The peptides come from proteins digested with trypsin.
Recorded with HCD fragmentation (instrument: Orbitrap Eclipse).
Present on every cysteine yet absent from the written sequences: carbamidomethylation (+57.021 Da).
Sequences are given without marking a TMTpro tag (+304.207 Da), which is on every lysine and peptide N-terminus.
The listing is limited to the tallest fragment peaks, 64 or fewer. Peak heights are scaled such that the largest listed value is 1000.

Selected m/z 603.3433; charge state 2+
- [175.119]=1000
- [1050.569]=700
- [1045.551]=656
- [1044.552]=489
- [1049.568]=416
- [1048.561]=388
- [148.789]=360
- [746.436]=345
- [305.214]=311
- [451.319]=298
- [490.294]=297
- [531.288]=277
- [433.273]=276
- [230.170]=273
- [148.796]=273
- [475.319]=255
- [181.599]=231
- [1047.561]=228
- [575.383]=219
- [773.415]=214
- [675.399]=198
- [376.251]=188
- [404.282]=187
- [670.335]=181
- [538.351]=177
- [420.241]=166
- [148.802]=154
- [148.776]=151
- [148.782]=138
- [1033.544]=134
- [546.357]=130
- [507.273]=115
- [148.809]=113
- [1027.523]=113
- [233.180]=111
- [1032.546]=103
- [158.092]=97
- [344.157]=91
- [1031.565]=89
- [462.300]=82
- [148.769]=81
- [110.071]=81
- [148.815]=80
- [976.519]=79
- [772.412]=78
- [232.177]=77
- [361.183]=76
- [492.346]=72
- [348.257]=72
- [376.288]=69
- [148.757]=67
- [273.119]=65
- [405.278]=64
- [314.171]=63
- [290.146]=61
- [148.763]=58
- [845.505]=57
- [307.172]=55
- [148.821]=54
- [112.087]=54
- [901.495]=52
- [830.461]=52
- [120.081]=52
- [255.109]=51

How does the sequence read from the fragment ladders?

The precursor has m/z 603.3433 and charge 2+, which gives a neutral mass of 1204.672 Da.

The y ions, taken from the C-terminus, build up from water plus a proton (19.018):
y1 175.119: +156.101 = R
y2 290.146: +115.027 = D
y3 361.183: +71.037 = A
y5 531.288: +170.105 = a gap (could be A + V, or G + L/I, in either order)
y7 773.415: +242.127 = a gap (could be E + L/I, in either order)
Difference between MH+ and the last y ion: 432.26 = Q with the terminal +304.21

b-ion ladder, read starting at the N-terminus, from a single proton (1.007):
b1 433.273: +432.266 = Q with the terminal +304.21
b2 546.357: +113.084 = L/I
b3 675.399: +129.042 = E
b4 746.436: +71.037 = A
b5 845.505: +99.069 = V
b 1031.565: +186.060 = a gap (could be W, or A + D, or E + G, in either order)
End of the b ladder to MH+ - H2O: 156.10 = R

The matched peptide is QLEAVADR, calculated mass 1204.674 Da. These steps cannot tell L from I.

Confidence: confident
Fragment assignments: 112.087 imm. R-17, 158.092 y1-17, 175.119 y1, 273.119 y2-17, 290.146 y2, 305.214 whole tag, 314.171 int(LEA), 344.157 y3-17, 361.183 y3, 405.278 a1, 433.273 b1, 531.288 y5, 546.357 b2, 675.399 b3, 746.436 b4, 773.415 y7, 845.505 b5, 1031.565 b7